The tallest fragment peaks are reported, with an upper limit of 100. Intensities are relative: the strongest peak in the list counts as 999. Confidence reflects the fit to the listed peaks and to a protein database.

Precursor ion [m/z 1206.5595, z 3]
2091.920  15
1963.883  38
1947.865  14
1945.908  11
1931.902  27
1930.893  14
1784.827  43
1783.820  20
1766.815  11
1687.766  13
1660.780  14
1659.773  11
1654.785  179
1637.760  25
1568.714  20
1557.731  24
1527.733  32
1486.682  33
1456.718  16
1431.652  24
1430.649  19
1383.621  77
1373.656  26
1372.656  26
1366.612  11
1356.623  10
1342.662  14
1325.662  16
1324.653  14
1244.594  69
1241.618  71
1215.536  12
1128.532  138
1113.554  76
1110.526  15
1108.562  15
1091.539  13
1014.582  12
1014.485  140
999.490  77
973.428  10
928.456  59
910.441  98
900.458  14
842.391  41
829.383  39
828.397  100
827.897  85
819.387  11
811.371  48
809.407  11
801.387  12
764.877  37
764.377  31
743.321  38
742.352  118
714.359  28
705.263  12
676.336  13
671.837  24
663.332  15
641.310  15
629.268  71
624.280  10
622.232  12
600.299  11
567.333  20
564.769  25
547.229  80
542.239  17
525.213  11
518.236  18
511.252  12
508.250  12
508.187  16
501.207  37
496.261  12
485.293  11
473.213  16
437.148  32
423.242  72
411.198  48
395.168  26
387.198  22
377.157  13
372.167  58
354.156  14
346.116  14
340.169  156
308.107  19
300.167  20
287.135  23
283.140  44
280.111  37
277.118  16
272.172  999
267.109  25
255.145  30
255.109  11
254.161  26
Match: AYHEQLSVAEITNAC(+57.02)FEPANQMVKC(+57.02)DPR(+0.98)H(+15.99)GK
Chance of being right: 0.75
Other contenders: AYHEQLSVAEITNAC(+57.02)FEPANQMVKC(+57.02)DP(+15.99)R(+0.98)HGK - 0.10
The peaks do not settle the modification site.
Fragment assignments for the first candidate: 255.145: internal-PR(+0.98), 267.109: internal-HE, 277.118: internal-FE, 280.111: internal-C(+57.02)F-28, 283.140: internal-PAN, 287.135: internal-TNA, 308.107: internal-C(+57.02)F, 346.116: internal-NAC(+57.02), 354.156: b3-18, 372.167: b3, 377.157: internal-HEQ-18, 395.168: internal-HEQ, 411.198: internal-PANQ, 437.148: internal-C(+57.02)FE, 473.213: a4, 496.261: y4-18, 501.207: b4, 508.187: internal-AC(+57.02)FE, 508.250: internal-HEQL, 542.239: internal-PANQM, 564.769: b10^2, 629.268: b5, 641.310: internal-PANQMV, 663.332: b12-17^2, 671.837: b12^2, 714.359: a6, 742.352: b6, 764.377: b14^2, 764.877: b14^2 isotope, 801.387: a7, 811.371: b7-18, 819.387: y14-17^2, 827.897: y14^2, 828.397: y14^2 isotope, 829.383: b7, 900.458: a8, 910.441: b8-18, 928.456: b8, 973.428: b17-18^2, 999.490: b9, 1014.485: y8, 1110.526: b10-18, 1113.554: y9, 1128.532: b10, 1241.618: b11, 1244.594: y10, 1324.653: b12-18, 1325.662: b12-18 isotope, 1342.662: b12, 1372.656: y11, 1373.656: y11 isotope, 1456.718: b13, 1486.682: y12, 1527.733: b14, 1557.731: y13, 1637.760: y14-17, 1654.785: y14, 1659.773: a15, 1660.780: a15 isotope, 1687.766: b15, 1766.815: y15-17, 1783.820: y15, 1930.893: y16, 1931.902: y16 isotope, 1963.883: b17

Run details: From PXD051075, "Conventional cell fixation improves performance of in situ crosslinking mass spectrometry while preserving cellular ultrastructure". Species in the dataset: Escherichia coli and Homo sapiens. The sample: strain: A549; material: cells; treatment: 4% formaldehyde fixation + 0.1% Triton X-100 permeabilization; dose: 1 mM labeling reagent; time: 30 min labeling; medium: Ham's F-12K with 10% FBS. Protein cleavage by trypsin. Note that the data were acquired on Orbitrap Eclipse with HCD fragmentation.